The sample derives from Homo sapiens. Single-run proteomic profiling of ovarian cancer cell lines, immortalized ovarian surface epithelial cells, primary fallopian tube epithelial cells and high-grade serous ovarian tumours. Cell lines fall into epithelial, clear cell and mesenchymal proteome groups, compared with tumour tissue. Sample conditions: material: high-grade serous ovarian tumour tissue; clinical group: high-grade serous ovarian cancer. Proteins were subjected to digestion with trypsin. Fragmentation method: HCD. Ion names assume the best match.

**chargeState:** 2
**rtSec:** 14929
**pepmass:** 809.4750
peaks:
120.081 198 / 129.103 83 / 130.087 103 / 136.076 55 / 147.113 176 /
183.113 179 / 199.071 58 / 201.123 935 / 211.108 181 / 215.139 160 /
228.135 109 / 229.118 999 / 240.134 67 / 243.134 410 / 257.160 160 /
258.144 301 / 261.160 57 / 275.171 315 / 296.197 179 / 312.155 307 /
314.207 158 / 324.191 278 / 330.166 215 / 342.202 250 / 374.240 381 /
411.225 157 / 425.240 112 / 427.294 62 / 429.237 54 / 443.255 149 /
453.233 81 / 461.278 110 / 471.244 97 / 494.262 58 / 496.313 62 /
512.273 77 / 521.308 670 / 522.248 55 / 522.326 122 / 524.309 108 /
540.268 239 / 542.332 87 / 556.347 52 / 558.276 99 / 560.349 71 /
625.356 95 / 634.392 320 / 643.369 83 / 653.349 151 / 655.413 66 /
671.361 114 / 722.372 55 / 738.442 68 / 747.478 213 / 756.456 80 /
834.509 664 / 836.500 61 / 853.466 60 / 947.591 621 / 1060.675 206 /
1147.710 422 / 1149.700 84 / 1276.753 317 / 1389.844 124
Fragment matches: y1 147.113; y2 275.171; y3 374.240; y4 521.308; y5 634.392; y6 747.478; y7 834.509; y8 947.591; y9 1060.675; y10 1147.710; y11 1276.753; y12 1389.844; b2 229.118; b3 342.202; b4 471.244; b5 558.276; b6 671.361; y1-H2O 129.103; y1-NH3 130.087; y2-H2O 257.160; y2-NH3 258.144; y9-NH3++ 522.326; b2-H2O 211.108; b3-H2O 324.191; b4-H2O 453.233; b5-H2O 540.268; b6-H2O 653.349; b8-H2O 853.466; a2 201.123; a3 314.207; a6 643.369; internal-IE-CO 215.139; internal-VQ 228.135; internal-IE 243.134; internal-LF 261.160; internal-IES-H2O 312.155; internal-IES 330.166; internal-LLSL 427.294; internal-VIES 429.237; internal-SLLF 461.278; Imm-F 120.081
Putative peptide: EVIESLLSLLFVQK - 0.99
Modified residues: none
Precursor mass error: -2.1 ppm
Cleavages seen: 12 of 13
Protein's organism: Homo sapiens
Neutral mass: 1616.935 Da